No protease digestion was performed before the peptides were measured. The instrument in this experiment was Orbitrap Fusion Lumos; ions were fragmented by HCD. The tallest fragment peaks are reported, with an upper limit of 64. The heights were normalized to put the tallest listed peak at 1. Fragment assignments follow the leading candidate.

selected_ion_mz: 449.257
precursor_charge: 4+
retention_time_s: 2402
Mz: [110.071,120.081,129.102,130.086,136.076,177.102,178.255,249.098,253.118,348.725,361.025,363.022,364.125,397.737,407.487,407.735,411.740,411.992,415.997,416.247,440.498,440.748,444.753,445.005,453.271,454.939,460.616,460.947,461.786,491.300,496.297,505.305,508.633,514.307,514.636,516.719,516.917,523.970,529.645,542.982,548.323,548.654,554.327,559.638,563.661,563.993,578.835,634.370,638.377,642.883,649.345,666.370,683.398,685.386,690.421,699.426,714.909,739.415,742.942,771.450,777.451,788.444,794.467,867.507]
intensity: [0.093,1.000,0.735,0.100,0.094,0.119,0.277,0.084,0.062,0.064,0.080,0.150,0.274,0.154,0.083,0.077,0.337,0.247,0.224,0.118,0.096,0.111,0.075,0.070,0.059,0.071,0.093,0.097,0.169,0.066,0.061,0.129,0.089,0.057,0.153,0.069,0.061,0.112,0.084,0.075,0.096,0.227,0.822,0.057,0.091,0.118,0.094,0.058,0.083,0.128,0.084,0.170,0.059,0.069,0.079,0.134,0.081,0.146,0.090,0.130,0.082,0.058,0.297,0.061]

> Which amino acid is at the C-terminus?
Serine [S].

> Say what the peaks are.
253.118,y2
666.370,b5
794.467,b6
397.737,b6^2
461.786,b7^2
505.305,b8^2
578.835,b9^2
642.883,b10^2
699.426,b11^2
742.942,b12^2
771.450,b13^2
514.636,b13^3
563.661,b14^3
649.345,b5-17
777.451,b6-17
453.271,b7-17^2
496.297,b8-18^2
634.370,b10-17^2
690.421,b11-18^2
638.377,a5
444.753,p-18^4
445.005,p-17^4
491.300,int SFKK
120.081,Imm-F
563.993,b14^3 iso1

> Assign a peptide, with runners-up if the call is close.
KRFSFKKSFKLSGFS (almost certain)